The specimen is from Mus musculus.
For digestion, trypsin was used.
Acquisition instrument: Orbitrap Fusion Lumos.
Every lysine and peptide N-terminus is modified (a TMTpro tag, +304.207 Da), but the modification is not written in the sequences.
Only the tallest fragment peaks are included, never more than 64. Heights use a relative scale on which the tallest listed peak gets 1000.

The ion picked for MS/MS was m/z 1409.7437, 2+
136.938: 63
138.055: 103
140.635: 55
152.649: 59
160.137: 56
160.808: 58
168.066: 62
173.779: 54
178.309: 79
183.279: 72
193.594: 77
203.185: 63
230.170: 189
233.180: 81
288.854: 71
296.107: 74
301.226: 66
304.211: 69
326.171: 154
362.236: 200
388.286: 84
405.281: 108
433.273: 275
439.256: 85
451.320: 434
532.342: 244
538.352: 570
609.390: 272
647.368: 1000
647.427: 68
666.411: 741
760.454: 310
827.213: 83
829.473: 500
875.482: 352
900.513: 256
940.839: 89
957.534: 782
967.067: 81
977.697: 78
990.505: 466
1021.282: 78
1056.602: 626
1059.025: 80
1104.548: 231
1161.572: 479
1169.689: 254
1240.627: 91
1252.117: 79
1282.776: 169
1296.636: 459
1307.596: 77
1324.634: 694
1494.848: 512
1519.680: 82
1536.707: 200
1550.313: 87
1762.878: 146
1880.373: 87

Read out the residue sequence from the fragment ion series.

The 2+ precursor at m/z 1409.7437 corresponds to a neutral mass of 2817.473 Da.

y series, reading in from the C-terminus, initial value water plus a proton (19.018):
y1 451.320: +432.302 = K(+304.21)
y2 538.352: +87.032 = S
y3 609.390: +71.038 = A
y4 666.411: +57.021 = G
y5 829.473: +163.062 = Y
y6 900.513: +71.040 = A
y7 957.534: +57.021 = G
y8 1056.602: +99.068 = V
y9 1169.689: +113.087 = L/I
y10 1282.776: +113.087 = L/I
y12 1494.848: +212.072 = maybe D + P; order not shown
From the final y ion to the full peptide (MH+): 1323.63 = a gap, left open

b series, N-terminal end first, starting from the mass of a proton (1.007):
b1 362.236: +361.229 = G with the terminal +304.21
b2 433.273: +71.037 = A
b3 532.342: +99.069 = V
b4 647.368: +115.026 = D
b5 760.454: +113.086 = L/I
b6 875.482: +115.028 = D
b7 990.505: +115.023 = D
b8 1104.548: +114.043 = N
b9 1161.572: +57.024 = G
b10 1324.634: +163.062 = Y
b12 1536.707: +212.073 = maybe D + P; order not shown
b14 1762.878: +226.171 = a mass that would fit L/I + L/I

Putting the steps together: GAVDLDDNGY[gap 212.073]LLVGAYGASK. This is not a full sequence. L stands for leucine or isoleucine, which have the same mass.

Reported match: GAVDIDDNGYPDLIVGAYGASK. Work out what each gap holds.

212.073 Da is PD, whose residues add up to 212.080.
Calculated mass 2817.468 Da; observed 2817.473 Da.

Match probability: 99%
Assignments: b(4) 647.368; y(7) 957.534; y(4) 666.411; b(10) 1324.634; y(8) 1056.602; y(2) 538.352; y(12) 1494.848; y(5) 829.473; b(9) 1161.572; b(7) 990.505; a(10) 1296.636; y(1) 451.320; b(6) 875.482; b(5) 760.454; b(2) 433.273; y(3) 609.390; y(6) 900.513; y(9) 1169.689; b(3) 532.342; b(8) 1104.548; b(12) 1536.707; b(1) 362.236; y(10) 1282.776; int. PDL 326.171; b(14) 1762.878; a(2) 405.281; int. PDLI 439.256; b(12)-17 1519.680